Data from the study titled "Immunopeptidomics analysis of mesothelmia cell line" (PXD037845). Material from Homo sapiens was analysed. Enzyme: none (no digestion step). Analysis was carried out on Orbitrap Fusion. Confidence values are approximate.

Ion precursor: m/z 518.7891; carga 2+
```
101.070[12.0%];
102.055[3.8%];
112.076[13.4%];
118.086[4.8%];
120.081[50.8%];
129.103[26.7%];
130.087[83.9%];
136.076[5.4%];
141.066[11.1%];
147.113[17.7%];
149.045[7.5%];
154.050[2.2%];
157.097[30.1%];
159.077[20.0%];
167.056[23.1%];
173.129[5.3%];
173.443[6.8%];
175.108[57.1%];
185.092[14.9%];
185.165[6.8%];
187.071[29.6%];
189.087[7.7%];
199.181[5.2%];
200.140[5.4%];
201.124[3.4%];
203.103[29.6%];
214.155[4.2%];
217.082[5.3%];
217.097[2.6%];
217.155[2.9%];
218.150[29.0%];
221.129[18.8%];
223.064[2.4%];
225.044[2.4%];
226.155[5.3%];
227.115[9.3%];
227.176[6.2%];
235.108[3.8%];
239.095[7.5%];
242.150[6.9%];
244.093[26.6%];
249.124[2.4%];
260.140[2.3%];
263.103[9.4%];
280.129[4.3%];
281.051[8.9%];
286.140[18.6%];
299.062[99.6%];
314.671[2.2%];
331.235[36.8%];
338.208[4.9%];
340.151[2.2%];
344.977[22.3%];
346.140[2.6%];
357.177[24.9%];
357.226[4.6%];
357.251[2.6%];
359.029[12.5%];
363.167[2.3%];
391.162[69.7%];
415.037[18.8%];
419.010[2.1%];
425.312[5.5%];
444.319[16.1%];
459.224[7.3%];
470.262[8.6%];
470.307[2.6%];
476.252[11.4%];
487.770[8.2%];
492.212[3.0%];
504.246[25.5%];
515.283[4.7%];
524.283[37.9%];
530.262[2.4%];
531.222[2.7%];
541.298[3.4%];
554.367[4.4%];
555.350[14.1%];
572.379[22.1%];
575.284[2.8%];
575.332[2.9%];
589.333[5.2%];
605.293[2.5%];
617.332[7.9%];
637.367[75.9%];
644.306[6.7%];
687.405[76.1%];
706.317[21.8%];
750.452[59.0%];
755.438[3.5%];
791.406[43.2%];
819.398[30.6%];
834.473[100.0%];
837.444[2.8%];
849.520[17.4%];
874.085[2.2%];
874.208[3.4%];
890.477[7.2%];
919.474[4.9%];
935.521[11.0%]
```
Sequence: TTFDQILAK
Confidence in the match: 0.99
Not ruled out: none found
Modified residues: none; Calculated monoisotopic mass: 1035.5601 Da; Error: +3.5 ppm; Matched intensity: 45%; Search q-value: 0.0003; Protein: Endoplasmic reticulum membrane-associated RNA degradation protein (ERMARD, Q5T6L9); Location: 326-334; Observed mass: 1035.564 Da; Residues the ladder does not order: none
Fragment assignments:
* 147.11 = y1
* 218.15 = y2
* 331.24 = y3
* 444.32 = y4
* 572.38 = y5
* 687.41 = y6
* 834.47 = y7
* 935.52 = y8
* 203.10 = b2
* 129.10 = y1-H2O
* 130.09 = y1-NH3
* 200.14 = y2-H2O
* 201.12 = y2-NH3
* 555.35 = y5-NH3
* 185.09 = b2-H2O
* 175.11 = a2
* 357.18 = internal DQI
* 391.16 = internal FDQ
* 470.26 = internal DQIL
* 492.21 = internal TFDQ
* 504.25 = internal FDQI
* 101.07 = imm Q
* 120.08 = imm F